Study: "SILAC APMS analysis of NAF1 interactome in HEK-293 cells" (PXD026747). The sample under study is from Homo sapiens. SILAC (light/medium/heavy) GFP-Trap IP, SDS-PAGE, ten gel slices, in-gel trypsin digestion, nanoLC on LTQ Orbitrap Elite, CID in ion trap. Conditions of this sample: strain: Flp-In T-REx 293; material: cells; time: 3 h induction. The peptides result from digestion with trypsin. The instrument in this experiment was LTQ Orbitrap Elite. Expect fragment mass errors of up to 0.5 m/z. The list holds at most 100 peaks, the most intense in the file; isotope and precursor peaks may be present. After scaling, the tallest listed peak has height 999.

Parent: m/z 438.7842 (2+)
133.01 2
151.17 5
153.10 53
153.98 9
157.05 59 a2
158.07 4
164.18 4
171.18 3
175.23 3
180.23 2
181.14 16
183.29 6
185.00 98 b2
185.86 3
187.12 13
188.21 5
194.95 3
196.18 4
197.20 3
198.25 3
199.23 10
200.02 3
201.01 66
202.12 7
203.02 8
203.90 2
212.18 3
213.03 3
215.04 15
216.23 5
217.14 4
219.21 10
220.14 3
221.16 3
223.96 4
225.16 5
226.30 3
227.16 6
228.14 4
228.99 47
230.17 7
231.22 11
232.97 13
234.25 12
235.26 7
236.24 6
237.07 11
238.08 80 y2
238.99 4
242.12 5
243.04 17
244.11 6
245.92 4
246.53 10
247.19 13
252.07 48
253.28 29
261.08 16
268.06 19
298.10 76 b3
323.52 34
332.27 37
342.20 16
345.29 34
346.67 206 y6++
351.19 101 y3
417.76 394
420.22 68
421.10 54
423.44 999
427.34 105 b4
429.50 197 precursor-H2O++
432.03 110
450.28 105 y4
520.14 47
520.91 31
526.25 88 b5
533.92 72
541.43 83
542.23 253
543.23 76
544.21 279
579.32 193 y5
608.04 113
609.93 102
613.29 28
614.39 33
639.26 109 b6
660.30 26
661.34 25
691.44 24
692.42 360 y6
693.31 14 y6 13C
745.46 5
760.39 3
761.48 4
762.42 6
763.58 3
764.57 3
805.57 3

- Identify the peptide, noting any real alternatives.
    ALLEVLGR[Label:13C(6)] | very strong

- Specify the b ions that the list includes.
  b2, b3, b4, b5 and b6.